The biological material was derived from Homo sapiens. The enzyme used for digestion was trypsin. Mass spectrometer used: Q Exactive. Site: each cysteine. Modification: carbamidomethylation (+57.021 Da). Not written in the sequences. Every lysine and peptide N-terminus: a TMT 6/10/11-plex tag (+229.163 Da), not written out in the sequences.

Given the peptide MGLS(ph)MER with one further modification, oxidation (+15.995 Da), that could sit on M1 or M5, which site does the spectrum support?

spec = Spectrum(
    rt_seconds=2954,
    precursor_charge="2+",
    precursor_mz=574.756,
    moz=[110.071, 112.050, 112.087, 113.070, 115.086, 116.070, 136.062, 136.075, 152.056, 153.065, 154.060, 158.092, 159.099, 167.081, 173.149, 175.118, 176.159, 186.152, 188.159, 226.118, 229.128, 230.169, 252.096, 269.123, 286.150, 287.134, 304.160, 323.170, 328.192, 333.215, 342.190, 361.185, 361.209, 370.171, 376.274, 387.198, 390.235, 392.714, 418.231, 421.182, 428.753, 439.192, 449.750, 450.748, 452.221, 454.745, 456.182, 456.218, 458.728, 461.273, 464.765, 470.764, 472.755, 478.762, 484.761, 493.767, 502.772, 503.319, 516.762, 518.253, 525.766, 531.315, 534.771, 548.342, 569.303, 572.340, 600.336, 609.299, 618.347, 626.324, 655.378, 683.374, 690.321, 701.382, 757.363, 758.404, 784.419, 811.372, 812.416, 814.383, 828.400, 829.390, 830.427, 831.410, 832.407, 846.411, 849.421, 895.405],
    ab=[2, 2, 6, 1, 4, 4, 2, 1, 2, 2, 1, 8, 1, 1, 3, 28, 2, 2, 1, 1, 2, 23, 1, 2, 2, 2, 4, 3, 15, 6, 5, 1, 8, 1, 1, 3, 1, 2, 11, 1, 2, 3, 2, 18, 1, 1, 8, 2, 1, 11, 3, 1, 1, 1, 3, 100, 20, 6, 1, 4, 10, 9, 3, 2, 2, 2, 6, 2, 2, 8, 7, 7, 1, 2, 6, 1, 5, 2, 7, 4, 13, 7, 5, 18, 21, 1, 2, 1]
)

b1 at 361.209, b2 at 418.231 and b3 at 531.315 will fit M5 but will not fit M1. MGLS(ph)M(ox)ER, with M5 as the site.

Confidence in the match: confident
What each peak is: 175.12 y1, 230.17 whole tag, 418.23 b2, 525.77 prec-H3PO4^2, 531.32 b3, 158.09 y1-NH3, 361.21 b1, 112.09 immonium R-NH3, 503.32 a3, 333.22 a1, 600.34 b4-H3PO4, 304.16 y2, 387.20 y3-CH4SO, 287.13 y2-NH3, 286.15 y2-H2O, 390.24 a2, 690.32 y6-H3PO4